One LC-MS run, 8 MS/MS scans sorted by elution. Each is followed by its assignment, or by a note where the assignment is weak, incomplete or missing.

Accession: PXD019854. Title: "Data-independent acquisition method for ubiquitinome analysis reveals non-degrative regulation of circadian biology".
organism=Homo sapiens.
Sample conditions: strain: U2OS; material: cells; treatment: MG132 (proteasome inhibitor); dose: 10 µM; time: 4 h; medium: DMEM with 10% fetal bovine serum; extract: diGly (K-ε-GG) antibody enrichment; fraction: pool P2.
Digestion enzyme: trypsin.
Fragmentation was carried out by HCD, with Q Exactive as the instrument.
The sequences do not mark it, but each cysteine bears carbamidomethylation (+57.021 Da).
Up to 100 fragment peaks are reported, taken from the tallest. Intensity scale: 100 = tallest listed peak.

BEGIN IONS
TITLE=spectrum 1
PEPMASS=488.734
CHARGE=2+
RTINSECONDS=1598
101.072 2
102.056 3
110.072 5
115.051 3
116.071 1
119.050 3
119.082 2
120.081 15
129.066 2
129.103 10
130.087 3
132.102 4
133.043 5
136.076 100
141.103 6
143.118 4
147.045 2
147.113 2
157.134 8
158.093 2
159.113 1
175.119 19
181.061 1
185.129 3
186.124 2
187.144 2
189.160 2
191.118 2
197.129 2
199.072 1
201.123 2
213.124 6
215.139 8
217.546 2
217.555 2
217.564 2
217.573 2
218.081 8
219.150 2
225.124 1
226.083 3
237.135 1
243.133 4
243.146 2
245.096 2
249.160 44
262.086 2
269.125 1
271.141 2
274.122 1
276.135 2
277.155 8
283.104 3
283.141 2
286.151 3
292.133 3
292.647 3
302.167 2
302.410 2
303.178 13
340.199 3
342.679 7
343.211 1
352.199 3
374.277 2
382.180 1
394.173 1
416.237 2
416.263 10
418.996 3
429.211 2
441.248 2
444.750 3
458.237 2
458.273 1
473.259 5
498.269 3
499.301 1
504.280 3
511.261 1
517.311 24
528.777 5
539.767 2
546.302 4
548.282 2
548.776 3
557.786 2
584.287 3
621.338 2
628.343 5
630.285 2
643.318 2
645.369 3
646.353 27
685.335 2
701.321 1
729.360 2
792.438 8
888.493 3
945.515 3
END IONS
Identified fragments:
- 132.102: y1 +L
- 292.133: y2 +C
- 340.199: b2 +K(+114.04)P
- 584.287: b4 +PM(+15.99)
- 292.647: b4++
- 685.335: b5 +T
- 274.122: y2-H2O
- 621.338: b5-CH4SO
- 133.043: C(cam) immonium
Leading candidate: K(+114.04)PPM(+15.99)TCL (prob. 40%)

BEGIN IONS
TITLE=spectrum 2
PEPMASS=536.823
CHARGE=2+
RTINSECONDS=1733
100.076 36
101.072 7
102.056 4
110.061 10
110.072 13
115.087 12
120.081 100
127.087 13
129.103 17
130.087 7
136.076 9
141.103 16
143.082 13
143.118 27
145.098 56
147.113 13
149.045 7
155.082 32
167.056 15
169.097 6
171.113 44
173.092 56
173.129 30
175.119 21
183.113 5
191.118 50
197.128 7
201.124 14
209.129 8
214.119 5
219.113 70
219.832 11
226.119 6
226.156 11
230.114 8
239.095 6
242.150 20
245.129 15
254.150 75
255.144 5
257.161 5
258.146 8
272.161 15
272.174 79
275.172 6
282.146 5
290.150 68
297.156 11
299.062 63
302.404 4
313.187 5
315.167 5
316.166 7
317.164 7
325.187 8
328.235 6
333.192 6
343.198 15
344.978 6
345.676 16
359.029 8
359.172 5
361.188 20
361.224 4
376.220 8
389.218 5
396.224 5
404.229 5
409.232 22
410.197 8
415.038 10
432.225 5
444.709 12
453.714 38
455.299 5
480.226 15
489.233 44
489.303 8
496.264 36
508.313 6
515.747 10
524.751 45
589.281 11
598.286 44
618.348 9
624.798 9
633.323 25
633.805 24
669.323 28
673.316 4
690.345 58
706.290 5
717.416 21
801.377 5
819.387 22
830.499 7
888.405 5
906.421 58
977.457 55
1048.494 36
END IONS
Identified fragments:
- 147.113: y1 +K
- 275.172: y2 +Q
- 376.220: y3 +T
- 489.303: y4 +L
- 618.348: y5 +E
- 717.416: y6 +V
- 830.499: y7 +L
- 455.299: b3 +K(+114.04)LV
- 129.103: y1-H2O
- 130.087: y1-NH3
- 257.161: y2-H2O
- 258.146: y2-NH3
- 328.235: a2
- 101.072: Q immonium
- 102.056: E immonium
Leading candidate: K(+114.04)LVELTQK (prob. 90%)

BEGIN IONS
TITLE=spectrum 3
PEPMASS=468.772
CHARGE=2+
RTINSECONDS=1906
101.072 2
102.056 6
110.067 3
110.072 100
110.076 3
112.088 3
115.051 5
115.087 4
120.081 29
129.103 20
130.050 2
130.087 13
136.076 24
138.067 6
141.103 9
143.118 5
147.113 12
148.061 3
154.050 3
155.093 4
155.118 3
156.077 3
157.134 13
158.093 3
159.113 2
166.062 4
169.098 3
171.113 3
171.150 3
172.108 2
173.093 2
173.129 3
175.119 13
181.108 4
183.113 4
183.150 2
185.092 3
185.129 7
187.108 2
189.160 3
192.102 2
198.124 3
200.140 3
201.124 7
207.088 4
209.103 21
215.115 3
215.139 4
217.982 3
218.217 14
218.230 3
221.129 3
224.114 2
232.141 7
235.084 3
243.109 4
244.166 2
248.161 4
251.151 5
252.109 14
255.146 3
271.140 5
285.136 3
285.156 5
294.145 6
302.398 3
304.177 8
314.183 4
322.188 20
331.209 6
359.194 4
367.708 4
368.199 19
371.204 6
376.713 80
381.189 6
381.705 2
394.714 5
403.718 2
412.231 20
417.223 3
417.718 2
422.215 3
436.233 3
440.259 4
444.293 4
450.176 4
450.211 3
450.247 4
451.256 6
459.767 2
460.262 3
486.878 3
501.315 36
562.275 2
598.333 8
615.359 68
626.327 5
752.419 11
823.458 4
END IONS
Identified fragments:
- 175.119: y1 +R
- 232.141: y2 +G
- 331.209: y3 +V
- 444.293: y4 +L
- 501.315: y5 +G
- 615.359: y6 +N
- 752.419: y7 +H
- 376.713: y7++
- 823.458: y8 +A
- 412.231: y8++
- 185.129: b2 +LA
- 322.188: b3 +H
- 436.233: b4 +N
- 158.093: y1-NH3
- 215.115: y2-NH3
- 314.183: y3-NH3
- 598.333: y6-NH3
- 368.199: y7-NH3++
- 403.718: y8-NH3++
- 304.177: b3-H2O
- 157.134: a2
- 459.767: parent-H2O++
- 460.262: parent-NH3++
- 143.118: internal GL-CO
- 171.113: internal GL
- 181.108: internal AH-CO
- 209.103: internal AH
- 224.114: internal HN-CO
- 252.109: internal HN
- 285.156: internal NGL
- 422.215: internal HNGL
- 110.072: H immonium
- 112.088: R-NH3 immonium
Leading candidate: LAHNGLVGR (prob. 99%)

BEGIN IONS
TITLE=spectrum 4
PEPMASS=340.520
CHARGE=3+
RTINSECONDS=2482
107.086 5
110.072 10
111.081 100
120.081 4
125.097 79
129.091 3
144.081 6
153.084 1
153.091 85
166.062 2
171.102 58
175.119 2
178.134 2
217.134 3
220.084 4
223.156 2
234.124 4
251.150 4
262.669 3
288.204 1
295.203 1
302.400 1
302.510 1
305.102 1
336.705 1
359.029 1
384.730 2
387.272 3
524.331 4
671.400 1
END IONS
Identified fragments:
- 175.119: y1 +R
- 288.204: y2 +L
- 387.272: y3 +V
- 524.331: y4 +H
- 262.669: y4++
- 671.400: y5 +F
- 110.072: H immonium
- 120.081: F immonium
Leading candidate: ANYFHVLR (prob. 90%)

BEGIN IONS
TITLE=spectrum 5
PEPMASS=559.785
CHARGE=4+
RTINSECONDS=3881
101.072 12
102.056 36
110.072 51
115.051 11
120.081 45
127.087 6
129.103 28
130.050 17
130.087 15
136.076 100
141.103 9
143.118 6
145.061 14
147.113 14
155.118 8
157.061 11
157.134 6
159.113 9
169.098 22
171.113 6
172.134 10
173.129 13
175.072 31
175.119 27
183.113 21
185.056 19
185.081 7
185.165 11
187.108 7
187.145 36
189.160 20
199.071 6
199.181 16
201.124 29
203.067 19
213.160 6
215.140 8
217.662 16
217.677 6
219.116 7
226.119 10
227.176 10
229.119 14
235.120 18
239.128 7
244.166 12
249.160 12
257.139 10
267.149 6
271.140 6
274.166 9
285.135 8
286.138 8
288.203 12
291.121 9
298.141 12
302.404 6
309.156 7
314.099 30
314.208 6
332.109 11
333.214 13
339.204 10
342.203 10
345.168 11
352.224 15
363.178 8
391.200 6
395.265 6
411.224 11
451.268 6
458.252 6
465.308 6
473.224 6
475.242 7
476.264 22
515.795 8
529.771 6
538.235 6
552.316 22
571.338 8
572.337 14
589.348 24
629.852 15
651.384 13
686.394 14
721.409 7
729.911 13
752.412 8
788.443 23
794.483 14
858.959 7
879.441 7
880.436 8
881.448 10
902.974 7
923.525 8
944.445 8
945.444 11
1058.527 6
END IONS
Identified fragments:
- 175.119: y1 +R
- 288.203: y2 +L
- 451.268: y3 +Y
- 552.316: y4 +T
- 651.384: y5 +V
- 788.443: y6 +H
- 515.795: y7++ +K(+114.04)
- 572.337: y8++ +L
- 629.852: y9++ +D
- 686.394: y10++ +L
- 729.911: y11++ +S
- 858.959: y14++ +GSN
- 203.067: b2 +DS
- 332.109: b3 +E
- 185.056: b2-H2O
- 314.099: b3-H2O
- 175.072: a2
- 342.203: internal LDL
- 102.056: E immonium
- 110.072: H immonium
- 136.076: Y immonium
Leading candidate: DSEVSGSNSLDLK(+114.04)HVTYLR as its M+2 isotope (prob. 99%)

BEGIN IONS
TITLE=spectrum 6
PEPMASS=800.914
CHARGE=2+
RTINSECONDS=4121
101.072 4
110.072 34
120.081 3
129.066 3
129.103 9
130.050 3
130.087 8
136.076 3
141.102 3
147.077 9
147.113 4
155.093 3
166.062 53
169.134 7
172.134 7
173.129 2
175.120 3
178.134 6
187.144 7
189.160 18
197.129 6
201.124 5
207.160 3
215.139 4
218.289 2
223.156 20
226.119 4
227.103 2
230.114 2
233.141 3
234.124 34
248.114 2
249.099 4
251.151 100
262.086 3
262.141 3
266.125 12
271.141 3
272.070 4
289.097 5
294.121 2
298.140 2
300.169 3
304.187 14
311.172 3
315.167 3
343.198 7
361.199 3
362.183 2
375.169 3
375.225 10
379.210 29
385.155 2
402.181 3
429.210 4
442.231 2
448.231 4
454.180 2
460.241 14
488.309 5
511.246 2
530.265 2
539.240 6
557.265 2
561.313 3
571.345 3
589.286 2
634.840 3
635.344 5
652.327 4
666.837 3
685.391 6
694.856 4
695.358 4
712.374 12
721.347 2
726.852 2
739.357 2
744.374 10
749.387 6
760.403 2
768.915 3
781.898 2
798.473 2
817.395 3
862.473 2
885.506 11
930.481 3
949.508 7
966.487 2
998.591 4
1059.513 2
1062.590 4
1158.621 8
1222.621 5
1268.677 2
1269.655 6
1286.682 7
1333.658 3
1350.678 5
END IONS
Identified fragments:
- 147.113: y1 +K
- 262.141: y2 +D
- 460.241: y4 +PT
- 589.286: y5 +E
- 817.395: y7 +DI
- 930.481: y8 +I
- 530.265: y9++ +E
- 300.169: b2 +GK(+114.04)
- 429.210: b3 +E
- 129.103: y1-H2O
- 130.087: y1-NH3
- 442.231: y4-H2O
Leading candidate: GK(+114.04)EIEIDIEPTDK (prob. 85%); alternatively LHGAIERDPAQHEK (prob. 5%)
More than one sequence is compatible with the scan.

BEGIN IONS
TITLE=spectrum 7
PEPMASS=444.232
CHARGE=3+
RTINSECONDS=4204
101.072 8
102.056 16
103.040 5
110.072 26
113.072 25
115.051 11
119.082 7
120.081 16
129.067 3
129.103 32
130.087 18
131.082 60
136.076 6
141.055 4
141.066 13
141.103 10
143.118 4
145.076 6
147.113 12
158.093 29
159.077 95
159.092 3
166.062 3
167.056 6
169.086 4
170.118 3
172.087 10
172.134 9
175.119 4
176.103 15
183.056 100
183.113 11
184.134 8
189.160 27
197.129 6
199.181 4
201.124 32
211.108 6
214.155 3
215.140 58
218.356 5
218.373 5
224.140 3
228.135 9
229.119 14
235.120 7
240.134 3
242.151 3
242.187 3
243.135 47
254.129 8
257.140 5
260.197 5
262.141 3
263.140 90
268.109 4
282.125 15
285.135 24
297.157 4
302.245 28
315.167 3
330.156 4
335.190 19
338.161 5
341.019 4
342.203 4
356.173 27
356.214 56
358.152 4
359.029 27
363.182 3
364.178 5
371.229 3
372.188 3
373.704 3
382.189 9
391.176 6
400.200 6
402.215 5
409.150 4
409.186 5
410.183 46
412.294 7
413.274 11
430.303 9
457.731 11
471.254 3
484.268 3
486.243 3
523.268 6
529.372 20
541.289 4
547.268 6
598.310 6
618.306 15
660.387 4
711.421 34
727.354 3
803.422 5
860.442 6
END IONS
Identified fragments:
- 263.140: y2 +PF
- 400.200: y3 +H
- 547.268: y4 +F
- 618.306: y5 +A
- 860.442: y6 +K(+114.04)
- 243.135: b2 +LE
- 342.203: b3 +V
- 382.189: y3-H2O
- 486.243: y7-H2O++
- 457.731: b7-NH3++
- 215.140: a2
- 356.173: internal AFH
- 471.254: internal VEK(+114.04)
- 598.310: internal K(+114.04)AFH
- 102.056: E immonium
- 110.072: H immonium
- 120.081: F immonium
Leading candidate: LEVEK(+114.04)AFHPF (prob. 99%)

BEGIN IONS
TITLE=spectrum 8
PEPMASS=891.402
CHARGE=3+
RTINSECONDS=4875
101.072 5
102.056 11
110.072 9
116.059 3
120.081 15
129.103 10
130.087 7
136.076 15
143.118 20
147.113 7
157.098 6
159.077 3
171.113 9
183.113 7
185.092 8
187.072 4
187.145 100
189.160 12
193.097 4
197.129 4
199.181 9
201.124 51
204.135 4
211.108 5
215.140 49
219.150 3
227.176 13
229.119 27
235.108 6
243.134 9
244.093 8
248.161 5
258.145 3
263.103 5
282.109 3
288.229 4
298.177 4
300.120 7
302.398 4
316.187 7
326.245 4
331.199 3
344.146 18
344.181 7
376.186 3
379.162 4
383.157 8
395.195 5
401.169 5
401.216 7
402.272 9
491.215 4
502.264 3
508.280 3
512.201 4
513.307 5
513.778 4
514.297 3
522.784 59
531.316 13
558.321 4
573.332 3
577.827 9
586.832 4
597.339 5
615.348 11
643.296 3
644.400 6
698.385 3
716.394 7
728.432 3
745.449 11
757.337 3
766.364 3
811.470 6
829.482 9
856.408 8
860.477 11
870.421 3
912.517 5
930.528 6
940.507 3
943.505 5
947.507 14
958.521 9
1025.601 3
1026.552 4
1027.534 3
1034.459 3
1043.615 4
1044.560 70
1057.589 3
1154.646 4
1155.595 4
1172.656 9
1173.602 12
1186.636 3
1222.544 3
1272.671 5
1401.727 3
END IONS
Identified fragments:
- 147.113: y1 +K
- 248.161: y2 +T
- 395.195: y3 +M(+15.99)
- 508.280: y4 +I
- 766.364: y6 +EE
- 1034.459: y15++
- 229.119: b2 +DI
- 344.146: b3 +D
- 491.215: b4 +F
- 129.103: y1-H2O
- 130.087: y1-NH3
- 331.199: y3-CH4SO
- 211.108: b2-H2O
- 201.124: a2
- 102.056: E immonium
- 110.072: H immonium
- 120.081: F immonium
Leading candidate: DIDFLK(+114.04)EEEHDCFLEEIM(+15.99)TK as its M+1 isotope (prob. 90%)